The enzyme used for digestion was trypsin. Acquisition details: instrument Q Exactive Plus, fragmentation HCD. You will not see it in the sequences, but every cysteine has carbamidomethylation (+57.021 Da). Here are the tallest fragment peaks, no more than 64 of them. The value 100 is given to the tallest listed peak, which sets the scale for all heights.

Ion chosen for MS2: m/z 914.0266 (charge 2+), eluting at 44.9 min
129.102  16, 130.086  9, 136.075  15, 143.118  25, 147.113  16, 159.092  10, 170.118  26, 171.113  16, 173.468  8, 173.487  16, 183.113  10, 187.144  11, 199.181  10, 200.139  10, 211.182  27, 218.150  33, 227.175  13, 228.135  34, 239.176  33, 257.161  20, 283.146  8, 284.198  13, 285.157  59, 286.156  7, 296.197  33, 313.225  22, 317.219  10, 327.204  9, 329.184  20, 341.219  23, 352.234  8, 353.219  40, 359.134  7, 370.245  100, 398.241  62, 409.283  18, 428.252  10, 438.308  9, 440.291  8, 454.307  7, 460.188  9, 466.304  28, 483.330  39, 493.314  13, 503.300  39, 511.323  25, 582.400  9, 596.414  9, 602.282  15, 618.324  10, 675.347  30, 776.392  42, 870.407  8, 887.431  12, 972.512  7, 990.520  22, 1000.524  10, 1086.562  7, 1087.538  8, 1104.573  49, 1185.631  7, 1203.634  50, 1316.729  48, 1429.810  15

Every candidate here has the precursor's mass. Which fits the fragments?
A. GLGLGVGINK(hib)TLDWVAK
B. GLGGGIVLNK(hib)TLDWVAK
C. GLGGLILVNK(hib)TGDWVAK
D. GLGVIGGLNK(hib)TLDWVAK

Answer: C
Count of matched b and y ions: 10 for A, 8 for B, 17 for C and 9 for D.

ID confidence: 90%
Labelled peaks: 129.10 y1-H2O; 130.09 y1-NH3; 143.12 a2; 147.11 y1; 159.09 imm(W); 171.11 b2; 199.18 int. LI-CO; 200.14 a3; 218.15 y2; 227.18 int. LI; 228.14 b3; 257.16 a4; 284.20 int. GLI; 285.16 b4; 286.16 int. WV; 317.22 y3; 327.20 int. LVN; 329.18 int. NK(hib); 341.22 int. LGGL; 359.13 int. GDW; 370.25 a5; 398.24 b5; 428.25 int. VNK(hib); 440.29 int. ILVN; 483.33 a6; 493.31 b6-H2O; 503.30 y4; 511.32 b6; 618.32 y5; 675.35 y6; 776.39 y7; 972.51 y8-H2O; 990.52 y8; 1086.56 y9-H2O; 1087.54 y9-NH3; 1104.57 y9; 1185.63 y10-H2O; 1203.63 y10; 1316.73 y11; 1429.81 y12